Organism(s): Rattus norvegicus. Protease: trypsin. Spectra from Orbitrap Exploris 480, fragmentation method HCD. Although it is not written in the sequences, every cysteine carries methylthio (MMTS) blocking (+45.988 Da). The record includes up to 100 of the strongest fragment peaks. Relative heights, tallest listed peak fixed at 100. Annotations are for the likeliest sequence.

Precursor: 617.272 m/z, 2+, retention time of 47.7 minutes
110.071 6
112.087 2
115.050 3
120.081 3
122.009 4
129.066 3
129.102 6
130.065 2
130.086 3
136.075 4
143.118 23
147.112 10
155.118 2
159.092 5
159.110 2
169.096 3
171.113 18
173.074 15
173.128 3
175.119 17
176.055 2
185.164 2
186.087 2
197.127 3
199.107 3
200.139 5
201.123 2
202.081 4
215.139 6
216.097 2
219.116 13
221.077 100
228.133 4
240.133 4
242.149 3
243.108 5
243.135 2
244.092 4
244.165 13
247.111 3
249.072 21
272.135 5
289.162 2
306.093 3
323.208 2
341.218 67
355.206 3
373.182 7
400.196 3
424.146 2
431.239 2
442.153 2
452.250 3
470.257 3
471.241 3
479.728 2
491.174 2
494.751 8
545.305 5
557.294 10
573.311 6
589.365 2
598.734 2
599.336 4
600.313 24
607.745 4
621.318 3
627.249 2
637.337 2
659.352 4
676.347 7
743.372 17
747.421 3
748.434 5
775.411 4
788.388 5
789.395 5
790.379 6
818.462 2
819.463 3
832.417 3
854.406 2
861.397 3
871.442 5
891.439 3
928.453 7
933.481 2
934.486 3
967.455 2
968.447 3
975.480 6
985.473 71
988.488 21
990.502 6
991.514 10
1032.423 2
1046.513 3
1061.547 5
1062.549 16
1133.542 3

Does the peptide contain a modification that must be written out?
No, there is none to report.

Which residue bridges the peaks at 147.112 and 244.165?
A gap of 97.053 fits proline (P), residue mass 97.053.

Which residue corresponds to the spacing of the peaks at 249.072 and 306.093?
The spacing comes out at 57.021. That corresponds to glycine (G), residue mass 57.021.

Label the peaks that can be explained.
115.050 = int. GG, 122.009 = a1, 129.102 = y1-H2O, 130.086 = y1-NH3, 147.112 = y1, 159.092 = immonium W, 186.087 = int. GQ, 221.077 = a2, 243.108 = int. GGQ, 244.165 = y2, 249.072 = b2, 306.093 = b3, 323.208 = y3-H2O, 341.218 = y3, 452.250 = y4-H2O, 470.257 = y4, 491.174 = b5, 557.294 = y5, 743.372 = y6, 854.406 = y7-NH3, 928.453 = y8, 967.455 = y9-H2O, 968.447 = y9-NH3, 985.473 = y9

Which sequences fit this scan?
* CVGGQWSEPPK	firm

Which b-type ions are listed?
b2, b3 and b5.

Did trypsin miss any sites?
Zero missed sites.

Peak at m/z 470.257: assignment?
The ion y4 accounts for m/z 470.257: the last 4 residues (EPPK), charge 1+.